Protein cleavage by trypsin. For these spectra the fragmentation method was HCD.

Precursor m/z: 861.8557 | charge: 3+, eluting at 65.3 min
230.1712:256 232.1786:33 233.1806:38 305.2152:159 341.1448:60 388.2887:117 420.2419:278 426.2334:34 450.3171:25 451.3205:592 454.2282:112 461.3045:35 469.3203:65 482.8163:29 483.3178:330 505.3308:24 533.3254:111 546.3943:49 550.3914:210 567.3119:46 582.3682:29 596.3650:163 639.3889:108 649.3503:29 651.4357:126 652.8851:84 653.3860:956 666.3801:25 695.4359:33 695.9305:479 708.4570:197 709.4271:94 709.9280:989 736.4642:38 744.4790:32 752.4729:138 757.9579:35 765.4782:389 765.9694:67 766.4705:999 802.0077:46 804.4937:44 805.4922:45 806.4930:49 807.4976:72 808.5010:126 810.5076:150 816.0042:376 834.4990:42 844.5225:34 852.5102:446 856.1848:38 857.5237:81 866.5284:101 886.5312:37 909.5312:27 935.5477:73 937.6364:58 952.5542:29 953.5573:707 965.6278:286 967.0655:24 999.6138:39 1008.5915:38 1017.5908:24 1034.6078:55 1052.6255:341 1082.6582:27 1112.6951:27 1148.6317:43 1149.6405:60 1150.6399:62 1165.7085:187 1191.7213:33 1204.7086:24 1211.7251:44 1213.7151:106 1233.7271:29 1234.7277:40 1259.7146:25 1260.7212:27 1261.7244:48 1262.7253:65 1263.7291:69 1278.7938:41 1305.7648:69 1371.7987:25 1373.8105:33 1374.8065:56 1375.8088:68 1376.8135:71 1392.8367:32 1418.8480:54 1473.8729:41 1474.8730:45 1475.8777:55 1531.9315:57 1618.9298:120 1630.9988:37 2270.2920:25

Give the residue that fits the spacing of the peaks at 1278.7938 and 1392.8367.
The difference is 114.0429, which corresponds to asparagine (N), residue mass 114.0429.

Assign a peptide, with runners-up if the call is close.
(tmtpro)-DLK(tmtpro)PENILVTSGGTVK(tmtpro) 0.99

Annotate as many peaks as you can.
766.4705: b8^2+, 709.9280: b7^2+, 653.3860: b6^2+, 953.5573: y7, 451.3205: y1, 852.5102: y6, 765.4782: y5, 816.0042: b9^2+, 1052.6255: y8, 483.3178: b3^2+, 965.6278: b3, 420.2419: b1, 550.3914: y2, 708.4570: y4, 1165.7085: y9, 596.3650: b5^2+, 305.2152: whole tag, 651.4357: y3, 1618.9298: y13, 454.2282: internal PENI, 533.3254: b2, 866.5284: b10^2+, 857.5237: b10-H2O^2+, 935.5477: y7-H2O, 807.4976: b9-NH3^2+, 1376.8135: y11-NH3 isotope, 1305.7648: b6, 1375.8088: y11-NH3, 341.1448: internal PEN, 937.6364: a3, 1531.9315: b8, 1034.6078: y8-H2O, 1418.8480: b7, 546.3943: internal LK(tmtpro), 567.3119: internal PENIL, 834.4990: y6-H2O, 1278.7938: y10, 856.1848: p-NH3^3+, 1008.5915: b14-H2O^2+, 1630.9988: b9, 757.9579: b8-NH3^2+, 1191.7213: b5, 1392.8367: y11, 1082.6582: y15^2+, 666.3801: internal PENILV, 505.3308: a2, 1017.5908: b14^2+, 967.0655: b13^2+

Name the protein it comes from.
Cyclin-dependent kinase 4 (CDK4, P11802), residues 140 to 155.

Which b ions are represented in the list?
b1, b2, b3, b5, b6, b7, b8, b9, b10, b13 and b14.

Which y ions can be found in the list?
y1, y2, y3, y4, y5, y6, y7, y8, y9, y10, y11, y13 and y15.